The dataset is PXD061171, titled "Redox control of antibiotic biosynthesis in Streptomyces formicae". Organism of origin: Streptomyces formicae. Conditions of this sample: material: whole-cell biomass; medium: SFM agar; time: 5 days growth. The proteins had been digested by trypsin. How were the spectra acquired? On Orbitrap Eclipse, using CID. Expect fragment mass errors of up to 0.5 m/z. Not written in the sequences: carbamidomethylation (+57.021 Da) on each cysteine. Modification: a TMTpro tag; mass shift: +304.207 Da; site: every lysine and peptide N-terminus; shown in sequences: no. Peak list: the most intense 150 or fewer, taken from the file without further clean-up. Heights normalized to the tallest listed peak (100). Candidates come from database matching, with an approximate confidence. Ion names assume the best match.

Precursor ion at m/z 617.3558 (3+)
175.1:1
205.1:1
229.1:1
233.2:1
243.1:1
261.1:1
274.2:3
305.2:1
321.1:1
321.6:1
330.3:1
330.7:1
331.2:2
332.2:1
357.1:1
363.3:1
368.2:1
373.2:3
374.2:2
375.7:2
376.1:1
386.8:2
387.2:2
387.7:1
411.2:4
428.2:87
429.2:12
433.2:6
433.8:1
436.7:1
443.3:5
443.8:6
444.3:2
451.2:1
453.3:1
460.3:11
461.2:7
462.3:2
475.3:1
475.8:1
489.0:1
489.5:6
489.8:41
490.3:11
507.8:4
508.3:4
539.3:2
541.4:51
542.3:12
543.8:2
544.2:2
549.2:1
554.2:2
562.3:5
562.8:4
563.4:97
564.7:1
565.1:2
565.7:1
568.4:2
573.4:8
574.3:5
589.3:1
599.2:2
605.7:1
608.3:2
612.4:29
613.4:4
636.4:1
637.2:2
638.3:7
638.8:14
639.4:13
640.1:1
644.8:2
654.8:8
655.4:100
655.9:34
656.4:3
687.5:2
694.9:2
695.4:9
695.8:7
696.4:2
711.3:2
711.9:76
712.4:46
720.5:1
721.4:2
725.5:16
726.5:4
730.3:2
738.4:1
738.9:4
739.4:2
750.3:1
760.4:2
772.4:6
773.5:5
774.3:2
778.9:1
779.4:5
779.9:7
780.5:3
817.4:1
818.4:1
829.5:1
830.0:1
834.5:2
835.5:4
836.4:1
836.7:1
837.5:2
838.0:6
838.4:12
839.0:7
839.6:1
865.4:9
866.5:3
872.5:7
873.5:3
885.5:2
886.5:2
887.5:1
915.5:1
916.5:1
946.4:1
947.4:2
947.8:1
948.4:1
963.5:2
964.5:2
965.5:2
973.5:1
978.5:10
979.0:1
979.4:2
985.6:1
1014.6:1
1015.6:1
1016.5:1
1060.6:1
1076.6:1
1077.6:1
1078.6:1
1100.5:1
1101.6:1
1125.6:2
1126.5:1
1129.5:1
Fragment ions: y2 (274.2), y3 (331.2), y4-NH3 (411.2), y4 (428.2), y4 isotope (429.2), b7 2+ (489.8), y5 (541.4), y5 isotope (542.3), b8 2+ (563.4), y6 (612.4), y6 isotope (613.4), b4 (637.2), b10 2+ (655.4), b11 2+ (711.9), y7 (725.5), y7 isotope (726.5), b14 2+ (838.4), b6 (865.4), b6 isotope (866.5), y8 (872.5), y8 isotope (873.5), b7 (978.5), b8 (1125.6), b8 isotope (1126.5)
Likeliest peptide: GGSMIDLFLAIPGVR [0.99]
Mods: only the fixed ones | Molecular formula: C78[13C]7H141N19[15N]2O22S | Cleavages seen: 10 of 14 | Protein match: Glycosyl hydrolase family 109 protein (KY5_0521, A0A291Q1E4) | Protein's organism: Streptomyces formicae | Measured neutral mass: 1849.046 Da